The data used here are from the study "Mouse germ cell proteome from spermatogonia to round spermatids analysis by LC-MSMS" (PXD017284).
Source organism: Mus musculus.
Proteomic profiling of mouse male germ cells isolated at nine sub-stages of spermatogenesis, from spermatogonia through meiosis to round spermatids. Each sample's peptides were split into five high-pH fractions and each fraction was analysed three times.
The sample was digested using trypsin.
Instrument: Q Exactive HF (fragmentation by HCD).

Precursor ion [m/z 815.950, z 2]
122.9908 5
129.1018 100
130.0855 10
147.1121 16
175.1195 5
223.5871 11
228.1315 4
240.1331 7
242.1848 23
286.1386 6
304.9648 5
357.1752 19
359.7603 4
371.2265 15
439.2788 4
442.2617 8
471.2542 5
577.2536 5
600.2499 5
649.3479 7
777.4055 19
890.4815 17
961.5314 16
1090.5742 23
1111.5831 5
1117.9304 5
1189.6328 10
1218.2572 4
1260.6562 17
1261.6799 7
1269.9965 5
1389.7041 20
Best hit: LKEAVEAIQNSTSIK
How sure: firm
Molecular formula: C70H123N19O25
Calculated monoisotopic mass: 1629.8938 Da
Bonds covered: 9 of 14
Neutral mass: 1629.885 Da
Order not shown by the fragments: L1-K2, N10-I14
Fragment assignments:
147.11  y1
649.35  y6
777.41  y7
890.48  y8
961.53  y9
1090.57  y10
1189.63  y11
1260.66  y12
1389.70  y13
242.18  b2
371.23  b3
442.26  b4
129.10  y1-H2O
130.09  y1-NH3